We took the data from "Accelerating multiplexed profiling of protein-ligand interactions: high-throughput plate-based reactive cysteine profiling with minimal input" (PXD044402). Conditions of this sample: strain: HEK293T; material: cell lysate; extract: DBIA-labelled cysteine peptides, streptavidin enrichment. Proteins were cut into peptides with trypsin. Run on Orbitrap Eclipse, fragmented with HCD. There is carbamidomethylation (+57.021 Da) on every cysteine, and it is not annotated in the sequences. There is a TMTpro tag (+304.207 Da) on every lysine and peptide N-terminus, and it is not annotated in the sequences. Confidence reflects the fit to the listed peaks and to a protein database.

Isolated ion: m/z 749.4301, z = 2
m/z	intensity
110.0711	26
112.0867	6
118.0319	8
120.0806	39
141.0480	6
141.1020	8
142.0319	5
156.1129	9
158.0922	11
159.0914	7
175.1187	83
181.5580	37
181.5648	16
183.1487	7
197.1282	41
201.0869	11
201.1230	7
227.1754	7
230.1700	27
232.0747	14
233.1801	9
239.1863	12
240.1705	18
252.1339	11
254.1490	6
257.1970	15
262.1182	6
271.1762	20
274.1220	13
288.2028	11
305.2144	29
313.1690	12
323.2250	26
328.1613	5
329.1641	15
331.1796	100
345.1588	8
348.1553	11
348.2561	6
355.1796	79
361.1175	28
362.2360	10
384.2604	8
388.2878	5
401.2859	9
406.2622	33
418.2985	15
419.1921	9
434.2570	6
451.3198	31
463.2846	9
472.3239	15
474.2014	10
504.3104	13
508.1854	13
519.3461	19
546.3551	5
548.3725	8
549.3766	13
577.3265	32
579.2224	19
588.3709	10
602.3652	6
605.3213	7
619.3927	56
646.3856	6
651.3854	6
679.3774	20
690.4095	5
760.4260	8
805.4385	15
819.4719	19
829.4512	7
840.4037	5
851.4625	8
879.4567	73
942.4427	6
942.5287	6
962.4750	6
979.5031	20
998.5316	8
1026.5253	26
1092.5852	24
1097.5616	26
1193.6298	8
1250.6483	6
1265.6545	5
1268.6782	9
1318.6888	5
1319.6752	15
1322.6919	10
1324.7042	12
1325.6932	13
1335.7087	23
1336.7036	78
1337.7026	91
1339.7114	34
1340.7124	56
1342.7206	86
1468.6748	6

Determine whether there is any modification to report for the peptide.
The answer is no.

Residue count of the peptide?
Number of residues: 10.

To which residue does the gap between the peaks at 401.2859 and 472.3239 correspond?
The observed gap, 71.0380, agrees with the residue mass of alanine (A), 71.0371.

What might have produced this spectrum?
TICAEFAILR, 0.90

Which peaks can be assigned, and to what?
112.0867 [imm(R-NH3)] | 120.0806 [imm(F)] | 158.0922 [y1-NH3] | 175.1187 [y1] | 271.1762 [y2-NH3] | 288.2028 [y2] | 305.2144 [whole tag] | 345.1588 [internal ICA] | 348.1553 [internal AEF] | 361.1175 [internal CAE] | 384.2604 [y3-NH3] | 401.2859 [y3] | 406.2622 [b1] | 419.1921 [internal AEFA] | 472.3239 [y4] | 474.2014 [internal ICAE] | 508.1854 [internal CAEF] | 519.3461 [b2] | 602.3652 [y5-NH3] | 619.3927 [y5] | 651.3854 [a3] | 679.3774 [b3] | 819.4719 [y7] | 851.4625 [a5] | 879.4567 [b5] | 962.4750 [y8-NH3] | 979.5031 [y8] | 998.5316 [a6] | 1026.5253 [b6] | 1092.5852 [y9] | 1097.5616 [b7]